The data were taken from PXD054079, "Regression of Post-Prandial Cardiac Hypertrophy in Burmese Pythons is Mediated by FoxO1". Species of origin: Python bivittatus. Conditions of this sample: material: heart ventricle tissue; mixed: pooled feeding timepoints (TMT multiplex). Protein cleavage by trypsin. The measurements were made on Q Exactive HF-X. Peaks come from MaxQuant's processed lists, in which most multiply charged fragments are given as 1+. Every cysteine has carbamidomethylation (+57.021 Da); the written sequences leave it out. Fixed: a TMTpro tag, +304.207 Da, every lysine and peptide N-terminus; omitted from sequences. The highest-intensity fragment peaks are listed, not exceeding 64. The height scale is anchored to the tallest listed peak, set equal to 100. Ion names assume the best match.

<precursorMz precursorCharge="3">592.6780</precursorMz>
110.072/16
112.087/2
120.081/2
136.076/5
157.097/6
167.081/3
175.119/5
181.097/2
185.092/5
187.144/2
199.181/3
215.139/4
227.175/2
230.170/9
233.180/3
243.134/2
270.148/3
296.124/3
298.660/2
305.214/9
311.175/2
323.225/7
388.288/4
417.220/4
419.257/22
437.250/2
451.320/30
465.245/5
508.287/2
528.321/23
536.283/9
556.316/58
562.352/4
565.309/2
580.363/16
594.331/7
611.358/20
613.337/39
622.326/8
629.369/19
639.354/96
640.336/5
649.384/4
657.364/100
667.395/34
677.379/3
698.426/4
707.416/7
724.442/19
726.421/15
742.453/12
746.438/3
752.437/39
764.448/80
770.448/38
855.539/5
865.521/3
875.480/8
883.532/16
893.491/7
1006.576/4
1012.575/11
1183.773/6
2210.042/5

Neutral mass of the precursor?
1775.012 Da, where the mass equals 3 times (m/z − 1.00728).

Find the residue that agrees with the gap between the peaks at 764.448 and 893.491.
The interval measures 129.043 and matches glutamate (E), residue mass 129.043.

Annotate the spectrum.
[(451.320, "y1 +K"), (580.363, "y2 +E"), (667.395, "y3 +S"), (764.448, "y4 +P"), (893.491, "y5 +E"), (1006.576, "y6 +L"), (419.257, "b1 +N"), (556.316, "b2 +H"), (657.364, "b3 +T"), (770.448, "b4 +L"), (883.532, "b5 +L"), (1012.575, "b6 +E"), (562.352, "y2-H2O"), (649.384, "y3-H2O"), (746.438, "y4-H2O"), (875.480, "y5-H2O"), (270.148, "b2-NH3^2+"), (639.354, "b3-H2O"), (640.336, "b3-NH3"), (752.437, "b4-H2O"), (865.521, "b5-H2O"), (528.321, "a2"), (629.369, "a3"), (742.453, "a4"), (855.539, "a5"), (157.097, "PS-CO internal"), (167.081, "PS-H2O internal"), (185.092, "PS internal"), (187.144, "TL-CO internal"), (199.181, "LL-CO internal"), (215.139, "TL internal"), (227.175, "LL internal"), (243.134, "LE internal"), (110.072, "imm H"), (305.214, "intact tag")]

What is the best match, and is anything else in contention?
NHTLLEPSEK
ID confidence: high
Runners-up: none

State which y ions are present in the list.
y1, y2, y3, y4, y5 and y6.

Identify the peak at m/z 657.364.
The ion b3 gives the peak at m/z 657.364; it corresponds to the first 3 residues (NHT), charge 1+.